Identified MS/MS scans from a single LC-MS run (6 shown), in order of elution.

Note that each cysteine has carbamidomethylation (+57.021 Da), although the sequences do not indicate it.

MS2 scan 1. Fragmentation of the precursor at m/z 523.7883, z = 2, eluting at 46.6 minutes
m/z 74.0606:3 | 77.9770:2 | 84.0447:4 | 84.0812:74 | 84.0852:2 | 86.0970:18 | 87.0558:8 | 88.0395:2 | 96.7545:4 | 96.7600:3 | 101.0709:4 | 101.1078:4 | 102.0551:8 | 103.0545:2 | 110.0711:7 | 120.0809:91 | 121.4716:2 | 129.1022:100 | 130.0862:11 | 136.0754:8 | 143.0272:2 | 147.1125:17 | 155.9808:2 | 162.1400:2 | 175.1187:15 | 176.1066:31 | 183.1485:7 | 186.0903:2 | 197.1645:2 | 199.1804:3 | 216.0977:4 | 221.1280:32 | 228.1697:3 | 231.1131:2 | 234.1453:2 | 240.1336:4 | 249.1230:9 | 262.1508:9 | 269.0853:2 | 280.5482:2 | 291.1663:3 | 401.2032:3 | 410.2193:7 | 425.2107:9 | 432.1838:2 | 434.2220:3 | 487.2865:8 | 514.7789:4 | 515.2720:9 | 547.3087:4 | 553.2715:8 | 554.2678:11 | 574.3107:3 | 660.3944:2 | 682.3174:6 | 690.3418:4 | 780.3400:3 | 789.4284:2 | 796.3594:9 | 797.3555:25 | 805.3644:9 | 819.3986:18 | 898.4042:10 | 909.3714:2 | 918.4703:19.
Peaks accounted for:
  84.0812 immonium K-NH3
  87.0558 immonium N
  101.1078 a_1
  129.1022 y_1-H2O
  130.0862 y_1-NH3
  147.1125 y_1
  228.1697 b_2
  234.1453 y_2
  291.1663 y_3
  401.2032 y_8-H2O++
  487.2865 y_5
  514.7789 parent-H2O++
  515.2720 parent-NH3++
  574.3107 y_6
  819.3986 y_8
  918.4703 y_9
Best hit: KVNMSPVGSK
Confidence: 0.90
Close rivals: none found
Apparently also in the isolation window: FTNEQYSR [z=2] - y_1 175.1187, b_2 249.1230, y_2 262.1508, y_3 425.2107, y_4 553.2715, y_5 682.3174, y_6 796.3594

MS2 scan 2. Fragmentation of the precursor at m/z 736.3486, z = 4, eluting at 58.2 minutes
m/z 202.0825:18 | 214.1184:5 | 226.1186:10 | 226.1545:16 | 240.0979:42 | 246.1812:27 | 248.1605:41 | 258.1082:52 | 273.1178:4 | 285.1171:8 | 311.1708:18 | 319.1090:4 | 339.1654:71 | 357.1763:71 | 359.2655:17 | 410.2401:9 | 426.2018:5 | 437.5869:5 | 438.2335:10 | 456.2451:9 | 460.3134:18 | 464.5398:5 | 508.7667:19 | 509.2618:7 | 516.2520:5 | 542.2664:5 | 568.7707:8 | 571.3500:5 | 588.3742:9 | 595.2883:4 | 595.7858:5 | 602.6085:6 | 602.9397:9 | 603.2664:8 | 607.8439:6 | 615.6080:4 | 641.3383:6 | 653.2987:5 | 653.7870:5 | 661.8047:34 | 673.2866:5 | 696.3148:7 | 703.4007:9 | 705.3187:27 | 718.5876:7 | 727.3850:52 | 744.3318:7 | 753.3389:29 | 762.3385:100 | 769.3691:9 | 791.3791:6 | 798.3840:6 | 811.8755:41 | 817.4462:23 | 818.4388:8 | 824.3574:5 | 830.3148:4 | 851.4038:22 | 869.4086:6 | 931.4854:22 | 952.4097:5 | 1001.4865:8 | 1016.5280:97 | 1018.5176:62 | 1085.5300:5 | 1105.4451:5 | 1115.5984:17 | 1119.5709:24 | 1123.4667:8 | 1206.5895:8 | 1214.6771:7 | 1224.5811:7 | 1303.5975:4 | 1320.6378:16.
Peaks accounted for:
  202.0825 SN internal
  214.1184 NV internal
  226.1545 KP internal
  246.1812 y_2
  273.1178 b_3
  359.2655 y_3
  426.2018 b_8++
  460.3134 y_4
  516.2520 b_10-H2O++
  568.7707 b_11++
  571.3500 y_5-NH3
  588.3742 y_5
  595.2883 b_12-H2O++
  595.7858 b_12-H2O++ isotope
  653.2987 b_13-NH3++
  661.8047 b_13++
  696.3148 b_14-H2O++
  703.4007 y_6
  705.3187 b_14++
  718.5876 y_27++++
  753.3389 b_15-H2O++
  762.3385 b_15++
  811.8755 b_16++
  817.4462 y_7
  851.4038 b_8
  931.4854 y_8
  1001.4865 y_9-NH3
  1018.5176 y_9
  1119.5709 y_10
  1206.5895 y_11
  1303.5975 y_12-NH3
  1320.6378 y_12
Best hit: ASNKPSEHPTSADSNVNSTSNNDQTLVK
Confidence: 0.99
Close rivals: none found
Apparently also in the isolation window: EQVVPKGEEVETK [z=2] - y_2 248.1605, b_2 258.1082, b_3 357.1763, b_4 456.2451, y_7 791.3791, y_9 1016.5280, y_10 1115.5984

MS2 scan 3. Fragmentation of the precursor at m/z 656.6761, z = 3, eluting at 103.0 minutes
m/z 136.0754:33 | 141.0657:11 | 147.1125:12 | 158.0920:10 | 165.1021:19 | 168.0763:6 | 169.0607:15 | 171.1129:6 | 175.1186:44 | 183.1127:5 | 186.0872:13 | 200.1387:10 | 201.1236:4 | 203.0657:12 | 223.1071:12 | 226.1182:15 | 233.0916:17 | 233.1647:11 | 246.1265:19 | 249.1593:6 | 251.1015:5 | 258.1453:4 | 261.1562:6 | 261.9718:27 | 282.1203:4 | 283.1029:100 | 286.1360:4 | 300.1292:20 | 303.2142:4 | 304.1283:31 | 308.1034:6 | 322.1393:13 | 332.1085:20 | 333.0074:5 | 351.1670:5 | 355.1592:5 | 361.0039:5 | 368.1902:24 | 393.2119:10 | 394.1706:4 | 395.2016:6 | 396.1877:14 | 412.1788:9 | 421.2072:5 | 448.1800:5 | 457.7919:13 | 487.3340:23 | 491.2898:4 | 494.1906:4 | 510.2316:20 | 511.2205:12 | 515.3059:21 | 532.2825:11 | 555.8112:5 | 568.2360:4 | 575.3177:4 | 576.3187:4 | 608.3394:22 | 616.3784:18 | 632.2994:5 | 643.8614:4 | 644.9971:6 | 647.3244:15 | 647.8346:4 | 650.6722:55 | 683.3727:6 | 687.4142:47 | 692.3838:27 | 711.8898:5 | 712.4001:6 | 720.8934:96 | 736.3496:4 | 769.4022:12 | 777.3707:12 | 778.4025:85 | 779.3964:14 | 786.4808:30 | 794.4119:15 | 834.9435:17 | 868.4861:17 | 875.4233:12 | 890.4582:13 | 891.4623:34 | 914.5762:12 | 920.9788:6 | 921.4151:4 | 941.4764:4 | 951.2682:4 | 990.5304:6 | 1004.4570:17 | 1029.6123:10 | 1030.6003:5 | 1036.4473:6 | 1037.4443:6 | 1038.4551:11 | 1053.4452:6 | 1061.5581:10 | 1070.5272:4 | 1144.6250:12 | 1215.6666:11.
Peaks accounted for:
  158.0920 a_2
  168.0763 b_2-H2O
  169.0607 b_2-NH3
  171.1129 VA internal
  175.1186 y_1
  186.0872 b_2
  200.1387 y_3-NH3++
  226.1182 GPA internal
  282.1203 b_3-H2O
  283.1029 b_3-NH3
  300.1292 b_3
  303.2142 y_2
  355.1592 PAAD internal
  395.2016 b_4-H2O
  396.1877 b_4-NH3
  457.7919 y_8++
  487.3340 y_4
  510.2316 b_5-H2O
  511.2205 b_5-NH3
  515.3059 y_9++
  568.2360 b_6-NH3
  608.3394 y_11++
  616.3784 y_5
  632.2994 b_13-H2O++
  643.8614 y_12++
  650.6722 parent-H2O+++
  683.3727 y_13-H2O++
  687.4142 y_6
  692.3838 y_13++
  711.8898 y_14-H2O++
  720.8934 y_14++
  769.4022 y_15-H2O++
  778.4025 y_15++
  786.4808 y_7
  834.9435 y_16++
  914.5762 y_8
  921.4151 b_10-H2O
  1029.6123 y_9
  1144.6250 y_10
  1215.6666 y_11
Best hit: QGNLDGPAADDKVAEAIKR
Confidence: 0.99
Close rivals: none found
Apparently also in the isolation window: YSAVISDSNINK [z=2] - y_1 147.1125, b_2 251.1015, y_2 261.1562, b_3 322.1393, b_4 421.2072, y_5 575.3177, b_7 736.3496, y_7 777.3707, y_8 890.4582

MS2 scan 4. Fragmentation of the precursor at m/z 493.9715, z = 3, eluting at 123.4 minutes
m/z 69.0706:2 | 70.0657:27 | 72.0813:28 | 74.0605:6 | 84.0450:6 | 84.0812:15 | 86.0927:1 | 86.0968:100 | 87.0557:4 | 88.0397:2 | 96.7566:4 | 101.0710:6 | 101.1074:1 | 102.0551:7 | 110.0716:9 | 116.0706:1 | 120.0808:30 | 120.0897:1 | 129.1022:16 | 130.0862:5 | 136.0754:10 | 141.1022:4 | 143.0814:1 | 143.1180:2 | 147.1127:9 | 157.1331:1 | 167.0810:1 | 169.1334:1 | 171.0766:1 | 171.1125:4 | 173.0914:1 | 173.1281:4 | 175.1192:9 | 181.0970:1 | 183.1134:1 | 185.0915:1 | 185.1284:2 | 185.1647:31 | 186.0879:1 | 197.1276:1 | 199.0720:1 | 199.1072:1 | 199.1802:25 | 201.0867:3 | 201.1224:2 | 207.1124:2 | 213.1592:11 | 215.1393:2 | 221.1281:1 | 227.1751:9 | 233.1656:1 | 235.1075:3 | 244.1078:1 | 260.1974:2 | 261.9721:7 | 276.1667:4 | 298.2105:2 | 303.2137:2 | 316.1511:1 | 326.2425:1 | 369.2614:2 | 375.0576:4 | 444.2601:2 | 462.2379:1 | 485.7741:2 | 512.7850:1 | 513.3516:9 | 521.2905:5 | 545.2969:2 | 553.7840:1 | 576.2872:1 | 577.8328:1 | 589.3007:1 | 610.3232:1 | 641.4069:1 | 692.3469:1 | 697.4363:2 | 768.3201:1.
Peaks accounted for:
  70.0657 immonium P
  72.0813 immonium V
  74.0605 y_1++
  84.0450 immonium Q-NH3
  84.0812 immonium K-NH3
  86.0968 immonium L/I
  87.0557 immonium N
  101.0710 immonium Q
  101.1074 immonium K
  129.1022 y_1-H2O
  130.0862 y_1-NH3
  147.1127 y_1
  157.1331 IA-CO internal
  185.1284 IA internal
  185.1647 a_2
  186.0879 AN internal
  199.1802 LI-CO internal
  213.1592 b_2
  227.1751 LI internal
  298.2105 LIA internal
  303.2137 y_2
  326.2425 b_3
  485.7741 y_8++
  512.7850 y_9-NH3++
  513.3516 y_4
  521.2905 y_9++
  577.8328 y_10++
  641.4069 y_5
Best hit: LVLIANNTQPIRK
Confidence: 0.99
Close rivals: none found

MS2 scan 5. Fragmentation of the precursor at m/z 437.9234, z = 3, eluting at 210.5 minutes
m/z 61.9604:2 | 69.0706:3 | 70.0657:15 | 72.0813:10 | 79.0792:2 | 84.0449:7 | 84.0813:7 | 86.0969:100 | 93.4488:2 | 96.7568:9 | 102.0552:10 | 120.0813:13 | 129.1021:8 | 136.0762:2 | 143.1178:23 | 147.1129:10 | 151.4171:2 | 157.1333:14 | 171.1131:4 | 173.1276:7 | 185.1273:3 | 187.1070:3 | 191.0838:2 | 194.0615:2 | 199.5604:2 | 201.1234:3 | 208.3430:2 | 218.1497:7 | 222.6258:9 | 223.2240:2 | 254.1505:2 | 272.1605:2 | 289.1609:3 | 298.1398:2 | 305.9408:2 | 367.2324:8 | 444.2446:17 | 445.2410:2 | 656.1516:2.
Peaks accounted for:
  70.0657 immonium P
  84.0449 immonium E-H2O
  84.0813 immonium K-NH3
  86.0969 immonium L/I
  102.0552 immonium E
  129.1021 y_1-H2O
  143.1178 GI-CO internal
  147.1129 y_1
  157.1333 a_2
  171.1131 GI internal
  185.1273 b_2
  201.1234 y_2-NH3
  218.1497 y_2
  222.6258 y_4++
  254.1505 b_3-H2O
  272.1605 b_3
  298.1398 PEA internal
  367.2324 b_4-H2O
  444.2446 y_4
Best hit: AISIIAEGIPEAK
Confidence: 0.90
Close rivals: none found

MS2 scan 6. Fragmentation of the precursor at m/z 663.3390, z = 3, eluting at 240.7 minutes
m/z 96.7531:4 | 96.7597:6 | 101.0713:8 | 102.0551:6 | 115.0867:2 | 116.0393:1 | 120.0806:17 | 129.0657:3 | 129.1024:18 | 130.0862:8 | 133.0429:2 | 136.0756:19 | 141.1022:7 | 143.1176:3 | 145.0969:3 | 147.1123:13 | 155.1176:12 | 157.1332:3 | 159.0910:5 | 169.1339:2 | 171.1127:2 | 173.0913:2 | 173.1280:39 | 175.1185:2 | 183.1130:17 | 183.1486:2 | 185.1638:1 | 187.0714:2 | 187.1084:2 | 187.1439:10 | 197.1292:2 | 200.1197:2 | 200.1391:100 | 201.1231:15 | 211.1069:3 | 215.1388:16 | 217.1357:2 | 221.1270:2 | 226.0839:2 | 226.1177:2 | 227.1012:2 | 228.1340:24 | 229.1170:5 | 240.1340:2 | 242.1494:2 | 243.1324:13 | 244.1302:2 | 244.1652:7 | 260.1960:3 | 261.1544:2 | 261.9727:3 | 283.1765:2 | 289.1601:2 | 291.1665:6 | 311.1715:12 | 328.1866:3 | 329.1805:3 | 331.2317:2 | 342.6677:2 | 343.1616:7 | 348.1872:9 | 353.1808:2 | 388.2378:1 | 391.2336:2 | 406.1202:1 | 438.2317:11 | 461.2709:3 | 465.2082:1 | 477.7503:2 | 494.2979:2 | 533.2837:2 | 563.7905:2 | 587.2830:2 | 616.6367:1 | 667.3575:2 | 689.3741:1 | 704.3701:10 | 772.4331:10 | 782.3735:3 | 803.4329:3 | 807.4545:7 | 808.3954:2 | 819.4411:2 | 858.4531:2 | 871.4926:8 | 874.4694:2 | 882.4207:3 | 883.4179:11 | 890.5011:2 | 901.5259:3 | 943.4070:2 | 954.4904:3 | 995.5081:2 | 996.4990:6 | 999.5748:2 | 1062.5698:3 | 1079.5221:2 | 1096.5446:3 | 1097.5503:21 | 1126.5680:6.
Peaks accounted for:
  102.0551 immonium E
  129.1024 y_1-H2O
  130.0862 y_1-NH3
  133.0429 immonium C(cam)
  147.1123 y_1
  159.0910 immonium W
  215.1388 a_2
  243.1324 b_2
  244.1302 y_2-NH3
  261.1544 y_2
  348.1872 y_3
  461.2709 y_4
  587.2830 b_5
  704.3701 y_6
  803.4329 y_7
  808.3954 b_8-H2O
  874.4694 y_8
Best hit: LEIACPAASSNAVGWISNK
Confidence: 0.90
Close rivals: none found
Apparently also in the isolation window: TVTAM[Oxidation]DVVYALK [z=2] - b_2 201.1231, y_2 260.1960, y_3 331.2317, y_4 494.2979, y_7 807.4545, y_8 954.4904

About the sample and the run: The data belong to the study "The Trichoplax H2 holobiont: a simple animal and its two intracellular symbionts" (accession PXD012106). The sample comes from Trichoplax sp. H2. Experimental condition: material: whole animals. Protease for the digest: trypsin. Instrument used: Q Exactive. Fragmentation used: HCD.